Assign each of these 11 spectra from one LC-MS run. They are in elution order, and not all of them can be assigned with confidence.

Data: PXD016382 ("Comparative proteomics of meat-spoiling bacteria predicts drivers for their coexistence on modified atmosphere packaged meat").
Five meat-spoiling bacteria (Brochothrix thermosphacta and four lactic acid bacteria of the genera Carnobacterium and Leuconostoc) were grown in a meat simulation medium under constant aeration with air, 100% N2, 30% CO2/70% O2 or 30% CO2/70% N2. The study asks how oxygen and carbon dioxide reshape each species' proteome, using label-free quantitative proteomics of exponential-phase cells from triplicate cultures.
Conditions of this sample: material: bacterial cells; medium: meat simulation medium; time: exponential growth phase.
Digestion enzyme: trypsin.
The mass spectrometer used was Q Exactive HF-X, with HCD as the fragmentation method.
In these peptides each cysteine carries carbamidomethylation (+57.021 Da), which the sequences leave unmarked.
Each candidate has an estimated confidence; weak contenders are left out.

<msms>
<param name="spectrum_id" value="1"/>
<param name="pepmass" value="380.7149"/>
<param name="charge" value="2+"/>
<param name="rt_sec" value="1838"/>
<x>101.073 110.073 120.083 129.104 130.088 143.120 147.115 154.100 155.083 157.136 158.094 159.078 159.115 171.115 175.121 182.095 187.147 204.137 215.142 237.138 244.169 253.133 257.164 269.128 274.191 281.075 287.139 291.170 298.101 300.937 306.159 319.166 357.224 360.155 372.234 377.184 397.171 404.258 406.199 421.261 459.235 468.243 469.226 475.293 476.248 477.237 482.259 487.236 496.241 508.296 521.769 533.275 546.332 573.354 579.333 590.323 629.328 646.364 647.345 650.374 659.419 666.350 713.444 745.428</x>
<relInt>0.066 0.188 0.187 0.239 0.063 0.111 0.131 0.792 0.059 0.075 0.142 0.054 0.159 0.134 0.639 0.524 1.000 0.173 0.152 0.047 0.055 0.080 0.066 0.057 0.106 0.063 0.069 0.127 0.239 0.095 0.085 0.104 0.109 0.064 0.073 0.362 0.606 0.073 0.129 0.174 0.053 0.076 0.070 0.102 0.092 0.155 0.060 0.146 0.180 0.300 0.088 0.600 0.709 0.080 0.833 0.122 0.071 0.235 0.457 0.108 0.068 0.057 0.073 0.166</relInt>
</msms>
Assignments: none made
Rank 1: not identified
Precursor neutral mass: 759.415 Da

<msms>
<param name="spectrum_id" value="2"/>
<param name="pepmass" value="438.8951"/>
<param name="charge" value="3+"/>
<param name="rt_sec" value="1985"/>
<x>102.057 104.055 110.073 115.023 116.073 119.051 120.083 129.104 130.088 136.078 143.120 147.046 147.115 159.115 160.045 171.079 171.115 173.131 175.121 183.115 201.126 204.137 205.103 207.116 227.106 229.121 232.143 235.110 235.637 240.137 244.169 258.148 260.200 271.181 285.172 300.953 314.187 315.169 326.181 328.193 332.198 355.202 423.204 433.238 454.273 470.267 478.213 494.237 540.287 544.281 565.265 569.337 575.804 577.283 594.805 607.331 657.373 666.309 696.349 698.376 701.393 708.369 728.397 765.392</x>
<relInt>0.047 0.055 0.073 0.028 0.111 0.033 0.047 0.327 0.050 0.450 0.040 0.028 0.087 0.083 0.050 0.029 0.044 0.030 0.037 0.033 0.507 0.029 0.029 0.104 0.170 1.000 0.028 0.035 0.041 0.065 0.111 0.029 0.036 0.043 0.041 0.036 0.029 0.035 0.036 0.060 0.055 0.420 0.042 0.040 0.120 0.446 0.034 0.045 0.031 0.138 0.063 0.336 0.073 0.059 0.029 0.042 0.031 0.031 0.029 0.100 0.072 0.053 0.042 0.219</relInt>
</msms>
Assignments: 147.115 (y(1)); 204.137 (y(2)); 332.198 (y(3)); 544.281 (y(5)); 657.373 (y(6)); 728.397 (y(7)); 433.238 (y(8) 2+); 540.287 (y(10) 2+); 575.804 (y(11) 2+); 235.110 (b(2)); 129.104 (y(1)-H2O); 130.088 (y(1)-NH3); 314.187 (y(3)-H2O); 315.169 (y(3)-NH3); 207.116 (a(2)); 110.073 (imm(H)); 136.078 (imm(Y))
Rank 1: YAVDHALPDQGK picked at isotope +1
P(correct): 98%
Mods: none
Monoisotopic mass: 1312.6412 Da
Protein's organism: Carnobacterium maltaromaticum
Precursor neutral mass: 1313.663 Da (M+1 peak)
Residues the ladder does not order: V3-D4, P8-D9

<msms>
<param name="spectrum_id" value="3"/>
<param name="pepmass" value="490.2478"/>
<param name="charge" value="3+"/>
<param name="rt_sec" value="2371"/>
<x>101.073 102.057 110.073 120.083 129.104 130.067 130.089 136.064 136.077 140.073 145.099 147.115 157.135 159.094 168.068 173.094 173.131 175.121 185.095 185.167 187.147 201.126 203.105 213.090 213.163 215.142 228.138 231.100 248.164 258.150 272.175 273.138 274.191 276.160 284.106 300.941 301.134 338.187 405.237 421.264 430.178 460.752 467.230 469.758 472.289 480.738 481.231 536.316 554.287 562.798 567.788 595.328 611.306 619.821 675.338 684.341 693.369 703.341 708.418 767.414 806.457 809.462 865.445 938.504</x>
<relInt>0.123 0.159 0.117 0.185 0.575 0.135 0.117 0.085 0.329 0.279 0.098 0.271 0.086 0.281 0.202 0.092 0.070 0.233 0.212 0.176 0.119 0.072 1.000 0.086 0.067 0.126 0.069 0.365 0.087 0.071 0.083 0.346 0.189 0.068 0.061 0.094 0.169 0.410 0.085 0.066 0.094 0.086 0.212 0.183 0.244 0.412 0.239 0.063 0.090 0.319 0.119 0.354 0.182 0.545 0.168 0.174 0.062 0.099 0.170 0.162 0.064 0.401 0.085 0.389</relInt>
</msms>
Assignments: 175.121 (y(1)); 338.187 (y(2)); 467.230 (y(3)); 595.328 (y(4)); 708.418 (y(5)); 809.462 (y(6)); 405.237 (y(6) 2+); 938.504 (y(7)); 469.758 (y(7) 2+); 562.798 (y(8) 2+); 619.821 (y(9) 2+); 684.341 (y(10) 2+); 231.100 (b(2)); 460.752 (y(7)-H2O 2+); 554.287 (y(8)-NH3 2+); 611.306 (y(9)-NH3 2+); 675.338 (y(10)-H2O 2+); 213.090 (b(2)-H2O); 203.105 (a(2)); 187.147 (internal TI-CO); 215.142 (internal TI); 258.150 (internal KE); 273.138 (internal NW-CO); 301.134 (internal NW); 430.178 (internal ENW); 102.057 (imm(E)); 136.077 (imm(Y)); 159.094 (imm(W))
Rank 1: TENWETIKEYR
P(correct): 99%
Mods: none
Monoisotopic mass: 1467.6994 Da
Mass error: +15.1 ppm
Protein's organism: Carnobacterium maltaromaticum
Precursor neutral mass: 1467.722 Da
Residues the ladder does not order: none

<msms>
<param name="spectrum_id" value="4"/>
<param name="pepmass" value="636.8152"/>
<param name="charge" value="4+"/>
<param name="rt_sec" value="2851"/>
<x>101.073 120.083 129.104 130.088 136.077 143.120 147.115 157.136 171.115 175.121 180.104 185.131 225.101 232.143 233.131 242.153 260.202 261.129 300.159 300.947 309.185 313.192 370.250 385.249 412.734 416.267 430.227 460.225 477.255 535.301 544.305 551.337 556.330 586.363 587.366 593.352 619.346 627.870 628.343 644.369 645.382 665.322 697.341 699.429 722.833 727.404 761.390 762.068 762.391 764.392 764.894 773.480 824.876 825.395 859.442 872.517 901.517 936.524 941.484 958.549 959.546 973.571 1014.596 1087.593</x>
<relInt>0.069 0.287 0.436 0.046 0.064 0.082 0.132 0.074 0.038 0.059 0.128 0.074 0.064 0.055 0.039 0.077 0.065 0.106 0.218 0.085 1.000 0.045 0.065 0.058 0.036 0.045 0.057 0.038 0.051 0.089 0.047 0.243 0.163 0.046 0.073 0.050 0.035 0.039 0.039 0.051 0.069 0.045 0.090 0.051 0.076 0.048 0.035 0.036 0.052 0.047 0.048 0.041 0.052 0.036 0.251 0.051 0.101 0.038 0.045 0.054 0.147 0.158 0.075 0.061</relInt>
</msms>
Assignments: 147.115 (y(1)); 260.202 (y(2)); 587.366 (y(5)); 941.484 (y(8)); 665.322 (y(11) 2+); 722.833 (y(12) 2+); 824.876 (y(14) 2+); 242.153 (b(2)); 727.404 (b(6)); 412.734 (b(7) 2+); 129.104 (y(1)-H2O); 130.088 (y(1)-NH3); 101.073 (imm(Q)); 120.083 (imm(F))
Rank 1: IQIKDEPAGFDCDLCGHPMVIK picked at isotope +1
P(correct): 90%
Mods: only the fixed ones
Monoisotopic mass: 2542.2018 Da
Protein's organism: Carnobacterium maltaromaticum
Precursor neutral mass: 2543.232 Da (M+1 peak)
Residues the ladder does not order: I1-Q2, I3-E6, G9-F10, C12-L14, C15-H17, P18-V20

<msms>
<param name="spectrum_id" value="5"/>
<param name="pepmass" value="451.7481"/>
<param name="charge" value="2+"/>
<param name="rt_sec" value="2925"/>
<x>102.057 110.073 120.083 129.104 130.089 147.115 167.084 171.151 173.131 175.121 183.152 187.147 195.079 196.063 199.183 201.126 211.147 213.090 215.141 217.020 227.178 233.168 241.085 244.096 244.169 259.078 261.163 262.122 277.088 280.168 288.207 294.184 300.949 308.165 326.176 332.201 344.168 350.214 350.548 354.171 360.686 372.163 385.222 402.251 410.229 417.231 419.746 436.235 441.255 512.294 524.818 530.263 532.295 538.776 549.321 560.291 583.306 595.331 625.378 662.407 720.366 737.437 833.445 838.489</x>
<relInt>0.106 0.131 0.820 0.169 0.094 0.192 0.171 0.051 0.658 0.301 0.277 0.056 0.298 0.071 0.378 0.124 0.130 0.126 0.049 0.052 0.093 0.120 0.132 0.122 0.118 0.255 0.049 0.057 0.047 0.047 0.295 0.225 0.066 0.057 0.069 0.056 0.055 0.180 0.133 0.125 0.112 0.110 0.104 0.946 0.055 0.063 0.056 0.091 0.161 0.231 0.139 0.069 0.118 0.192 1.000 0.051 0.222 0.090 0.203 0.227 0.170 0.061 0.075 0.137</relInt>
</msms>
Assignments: 175.121 (y(1)); 288.207 (y(2)); 402.251 (y(3)); 549.321 (y(4)); 662.407 (y(5)); 241.085 (b(2)); 354.171 (b(3)); 385.222 (y(3)-NH3); 532.295 (y(4)-NH3); 102.057 (a(1)); 213.090 (a(2)); 326.176 (a(3)); 120.083 (imm(F))
Rank 1: EE[Dehydrated]LFNLR
P(correct): 45%
Could also be: E[Dehydrated]ELFNLR [45%]
Precursor neutral mass: 901.482 Da

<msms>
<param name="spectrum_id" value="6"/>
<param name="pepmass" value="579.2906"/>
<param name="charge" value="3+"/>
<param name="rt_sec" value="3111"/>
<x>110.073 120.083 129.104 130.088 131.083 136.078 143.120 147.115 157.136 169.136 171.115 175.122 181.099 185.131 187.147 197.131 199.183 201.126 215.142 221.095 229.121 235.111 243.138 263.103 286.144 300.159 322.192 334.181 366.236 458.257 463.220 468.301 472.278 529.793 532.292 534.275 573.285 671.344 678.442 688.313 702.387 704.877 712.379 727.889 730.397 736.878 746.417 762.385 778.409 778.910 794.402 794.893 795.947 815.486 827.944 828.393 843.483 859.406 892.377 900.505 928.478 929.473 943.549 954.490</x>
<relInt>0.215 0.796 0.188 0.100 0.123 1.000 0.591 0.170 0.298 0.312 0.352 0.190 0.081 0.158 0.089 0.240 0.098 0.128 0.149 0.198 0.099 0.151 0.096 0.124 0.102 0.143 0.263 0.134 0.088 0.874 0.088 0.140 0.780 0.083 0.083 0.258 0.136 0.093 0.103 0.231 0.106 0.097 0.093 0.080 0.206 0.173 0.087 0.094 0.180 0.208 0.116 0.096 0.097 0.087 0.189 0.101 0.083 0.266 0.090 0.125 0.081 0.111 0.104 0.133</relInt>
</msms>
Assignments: 175.122 (y(1)); 458.257 (y(3)); 573.285 (y(4)); 688.313 (y(5)); 892.377 (y(7)); 736.878 (y(12) 2+); 263.103 (b(2)); 532.292 (b(4)); 730.397 (b(6)); 843.483 (b(7)); 900.505 (b(8)); 704.877 (y(12)-CH4SO 2+); 712.379 (b(6)-H2O); 235.111 (a(2)); 815.486 (a(7)); 468.301 (internal LRPT); 120.083 (imm(F))
Rank 1: FDLRPTIGM[Oxidation]DDPWR picked at isotope +1
P(correct): 90%
Could also be: FDIRPTIGM[Oxidation]DDPWR picked at isotope +1 [5%]
Mods: oxidation on M9
Monoisotopic mass: 1733.8195 Da
Precursor neutral mass: 1734.850 Da (M+1 peak)
Residues the ladder does not order: F1-D2, L3-R4, P5-T6, P12-W13

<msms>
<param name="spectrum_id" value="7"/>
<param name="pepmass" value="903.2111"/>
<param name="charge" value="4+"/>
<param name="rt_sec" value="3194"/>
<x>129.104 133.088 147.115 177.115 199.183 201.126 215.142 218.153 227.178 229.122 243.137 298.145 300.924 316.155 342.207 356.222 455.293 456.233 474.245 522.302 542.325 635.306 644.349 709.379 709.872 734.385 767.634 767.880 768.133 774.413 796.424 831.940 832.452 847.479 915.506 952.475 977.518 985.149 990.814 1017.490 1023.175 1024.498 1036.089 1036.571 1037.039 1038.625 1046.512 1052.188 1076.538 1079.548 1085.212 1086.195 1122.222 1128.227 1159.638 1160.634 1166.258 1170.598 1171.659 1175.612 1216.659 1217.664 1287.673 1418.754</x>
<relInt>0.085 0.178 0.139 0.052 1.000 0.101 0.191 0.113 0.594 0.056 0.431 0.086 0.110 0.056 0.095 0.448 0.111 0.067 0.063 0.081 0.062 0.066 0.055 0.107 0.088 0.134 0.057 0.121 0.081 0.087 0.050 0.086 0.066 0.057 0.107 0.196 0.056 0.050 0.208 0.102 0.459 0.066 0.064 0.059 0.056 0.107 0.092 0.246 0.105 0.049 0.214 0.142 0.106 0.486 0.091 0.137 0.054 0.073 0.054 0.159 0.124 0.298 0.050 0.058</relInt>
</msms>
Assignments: 147.115 (y(1)); 218.153 (y(2)); 915.506 (y(8)); 522.302 (y(9) 2+); 1287.673 (y(11)); 774.413 (y(13) 2+); 831.940 (y(14) 2+); 952.475 (y(25) 3+); 990.814 (y(26) 3+); 1023.175 (y(27) 3+); 1052.188 (y(28) 3+); 1085.212 (y(29) 3+); 1128.227 (y(30) 3+); 227.178 (b(2)); 356.222 (b(3)); 455.293 (b(4)); 542.325 (b(5)); 129.104 (y(1)-H2O); 201.126 (y(2)-NH3); 199.183 (a(2)); 298.145 (internal EVS-H2O); 316.155 (internal EVS); 342.207 (internal IEV)
Rank 1: IIEVSPN[Deamidated]GVVDRADTTYDDFLEDKNVQEQVAK picked at isotope +1
P(correct): 70%
Could also be: IIEVSPNGVVDRADTTYDDFLEDKNVQEQVAK picked at isotope +2 [20%]
Protein's organism: Carnobacterium maltaromaticum
Precursor neutral mass: 3608.815 Da (M+1 peak)

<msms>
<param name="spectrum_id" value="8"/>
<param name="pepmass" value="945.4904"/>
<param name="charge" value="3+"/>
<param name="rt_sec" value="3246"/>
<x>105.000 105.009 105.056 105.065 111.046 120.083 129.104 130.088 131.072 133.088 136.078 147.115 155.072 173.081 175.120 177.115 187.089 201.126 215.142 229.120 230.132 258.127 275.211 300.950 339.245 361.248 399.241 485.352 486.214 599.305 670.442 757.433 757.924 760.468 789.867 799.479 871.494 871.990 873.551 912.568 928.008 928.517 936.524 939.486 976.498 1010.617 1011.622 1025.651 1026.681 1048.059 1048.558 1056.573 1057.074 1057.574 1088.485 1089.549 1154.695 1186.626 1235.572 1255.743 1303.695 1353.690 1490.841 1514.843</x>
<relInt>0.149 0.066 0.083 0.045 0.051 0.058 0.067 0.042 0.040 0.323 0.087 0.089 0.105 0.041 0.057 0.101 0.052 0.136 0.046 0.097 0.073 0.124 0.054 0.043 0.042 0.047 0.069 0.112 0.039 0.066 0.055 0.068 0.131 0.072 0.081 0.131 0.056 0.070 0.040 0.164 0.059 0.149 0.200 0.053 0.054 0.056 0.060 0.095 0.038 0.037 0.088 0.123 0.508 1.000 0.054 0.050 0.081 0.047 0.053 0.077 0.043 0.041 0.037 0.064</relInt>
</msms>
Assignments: 147.115 (y(1)); 275.211 (y(2)); 485.352 (y(4)); 799.479 (y(7)); 912.568 (y(8)); 1025.651 (y(9)); 1154.695 (y(10)); 1255.743 (y(11)); 229.120 (b(2)); 1235.572 (b(11)); 789.867 (b(15) 2+); 129.104 (y(1)-H2O); 130.088 (y(1)-NH3); 201.126 (a(2)); 939.486 (prec-NH3 3+); 339.245 (internal PIK); 120.083 (imm(F)); 136.078 (imm(Y))
Rank 1: EVYACASHGLFSANATEILENAPIKK picked at isotope +1
P(correct): 85%
Could also be: EVYACASHGLFSAN[Deamidated]ATEILENAPIKK [5%]
Mods: only the fixed ones
Monoisotopic mass: 2832.4116 Da
Protein's organism: Carnobacterium maltaromaticum
Precursor neutral mass: 2833.449 Da (M+1 peak)
Residues the ladder does not order: E1-V2, Y3-F11, S12-A15, E20-A22, P23-I24

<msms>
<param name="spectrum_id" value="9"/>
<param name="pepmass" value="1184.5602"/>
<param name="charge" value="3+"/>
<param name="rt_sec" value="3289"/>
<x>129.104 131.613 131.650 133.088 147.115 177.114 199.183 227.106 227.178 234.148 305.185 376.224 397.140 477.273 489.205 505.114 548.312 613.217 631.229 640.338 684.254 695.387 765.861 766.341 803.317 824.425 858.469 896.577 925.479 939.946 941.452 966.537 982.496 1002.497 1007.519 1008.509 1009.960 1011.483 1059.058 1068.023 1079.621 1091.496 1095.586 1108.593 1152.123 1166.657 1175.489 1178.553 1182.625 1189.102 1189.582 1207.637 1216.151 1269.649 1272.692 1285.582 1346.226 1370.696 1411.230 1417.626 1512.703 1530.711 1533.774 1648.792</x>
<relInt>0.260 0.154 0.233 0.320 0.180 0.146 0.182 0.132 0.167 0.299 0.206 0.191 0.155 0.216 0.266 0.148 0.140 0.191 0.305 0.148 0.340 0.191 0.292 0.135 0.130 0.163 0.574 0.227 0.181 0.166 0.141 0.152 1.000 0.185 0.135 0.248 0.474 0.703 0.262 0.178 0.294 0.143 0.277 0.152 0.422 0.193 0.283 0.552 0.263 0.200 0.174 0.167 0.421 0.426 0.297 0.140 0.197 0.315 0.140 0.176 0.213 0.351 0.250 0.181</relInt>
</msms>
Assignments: 147.115 (y(1)); 234.148 (y(2)); 305.185 (y(3)); 376.224 (y(4)); 477.273 (y(5)); 548.312 (y(6)); 695.387 (y(7)); 824.425 (y(8)); 925.479 (y(9)); 982.496 (y(10)); 1095.586 (y(11)); 1182.625 (y(12)); 1269.649 (y(13)); 1370.696 (y(14)); 1533.774 (y(15)); 1648.792 (y(16)); 1011.483 (y(19) 2+); 1068.023 (y(20) 2+); 1189.102 (y(23) 2+); 631.229 (b(6)); 803.317 (b(8)); 1175.489 (b(11)); 1417.626 (b(14)); 1530.711 (b(15)); 765.861 (b(15) 2+); 1009.960 (b(19) 2+); 1091.496 (b(20) 2+); 1285.582 (b(24) 2+); 129.104 (y(1)-H2O); 397.140 (b(4)-H2O); 613.217 (b(6)-H2O); 684.254 (b(7)-H2O); 1512.703 (b(15)-H2O); 1178.553 (prec-H2O 3+); 227.106 (internal PE); 489.205 (internal PEFD)
Rank 1: EN[Ammonia-loss]STDTATKEDGGKLPEFDYTSSLGTEFATAASK
P(correct): 70%
Precursor neutral mass: 3550.659 Da

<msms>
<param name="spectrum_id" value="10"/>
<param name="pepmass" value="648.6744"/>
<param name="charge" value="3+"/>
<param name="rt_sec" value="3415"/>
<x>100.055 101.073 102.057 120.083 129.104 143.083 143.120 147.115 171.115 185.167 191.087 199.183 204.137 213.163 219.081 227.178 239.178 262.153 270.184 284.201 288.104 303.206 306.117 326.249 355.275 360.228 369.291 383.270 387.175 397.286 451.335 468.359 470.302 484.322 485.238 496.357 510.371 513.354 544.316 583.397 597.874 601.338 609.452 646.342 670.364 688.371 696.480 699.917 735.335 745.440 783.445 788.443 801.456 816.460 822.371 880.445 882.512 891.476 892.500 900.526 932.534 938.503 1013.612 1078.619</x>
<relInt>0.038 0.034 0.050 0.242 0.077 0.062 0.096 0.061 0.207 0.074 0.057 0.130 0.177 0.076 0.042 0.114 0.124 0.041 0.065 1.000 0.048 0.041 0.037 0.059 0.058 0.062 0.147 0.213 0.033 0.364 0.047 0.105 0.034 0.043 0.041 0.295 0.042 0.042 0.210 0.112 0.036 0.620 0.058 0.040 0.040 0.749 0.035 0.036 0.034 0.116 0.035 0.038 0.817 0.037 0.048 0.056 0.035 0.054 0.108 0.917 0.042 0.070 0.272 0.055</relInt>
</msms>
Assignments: none made
Rank 1: no reliable match
Precursor neutral mass: 1943.001 Da

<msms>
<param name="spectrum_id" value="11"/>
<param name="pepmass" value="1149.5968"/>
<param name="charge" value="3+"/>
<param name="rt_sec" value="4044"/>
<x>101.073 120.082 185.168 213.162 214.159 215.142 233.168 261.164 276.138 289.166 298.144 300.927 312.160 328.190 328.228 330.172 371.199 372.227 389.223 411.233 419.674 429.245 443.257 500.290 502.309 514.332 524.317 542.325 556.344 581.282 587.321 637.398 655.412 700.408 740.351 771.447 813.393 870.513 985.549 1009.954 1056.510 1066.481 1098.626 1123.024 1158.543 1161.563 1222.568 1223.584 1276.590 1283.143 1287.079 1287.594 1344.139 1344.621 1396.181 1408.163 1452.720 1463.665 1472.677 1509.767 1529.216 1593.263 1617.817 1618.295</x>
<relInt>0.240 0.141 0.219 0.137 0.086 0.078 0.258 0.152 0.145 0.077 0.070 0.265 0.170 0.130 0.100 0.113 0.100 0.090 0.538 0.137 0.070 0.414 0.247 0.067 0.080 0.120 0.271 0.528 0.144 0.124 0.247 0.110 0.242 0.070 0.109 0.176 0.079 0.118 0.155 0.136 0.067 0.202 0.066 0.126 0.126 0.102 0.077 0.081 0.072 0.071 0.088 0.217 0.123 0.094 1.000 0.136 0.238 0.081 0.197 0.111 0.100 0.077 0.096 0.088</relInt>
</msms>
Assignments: 372.227 (y(3)); 429.245 (y(4)); 500.290 (y(5)); 587.321 (y(6)); 700.408 (y(7)); 771.447 (y(8)); 870.513 (y(9)); 985.549 (y(10)); 1098.626 (y(11)); 1283.143 (y(24) 2+); 1396.181 (y(26) 2+); 1452.720 (y(27) 2+); 213.162 (b(2)); 328.190 (b(3)); 542.325 (b(5)); 655.412 (b(6)); 411.233 (b(4)-H2O); 524.317 (b(5)-H2O); 637.398 (b(6)-H2O); 185.168 (a(2)); 514.332 (a(5)); 215.142 (internal TL); 312.160 (internal DTL-H2O); 328.228 (internal TLL); 330.172 (internal DTL); 443.257 (internal DTLL); 101.073 (imm(Q))
Rank 1: IVDTLLPEGVEIDAEKDMSEYIDVAISAGPQK picked at isotope +1
P(correct): 90%
Mods: none
Monoisotopic mass: 3444.7222 Da
Protein's organism: Carnobacterium maltaromaticum
Precursor neutral mass: 3445.769 Da (M+1 peak)
Residues the ladder does not order: I1-V2, T4-L5, P7-E8, G9-Y21, P30-K32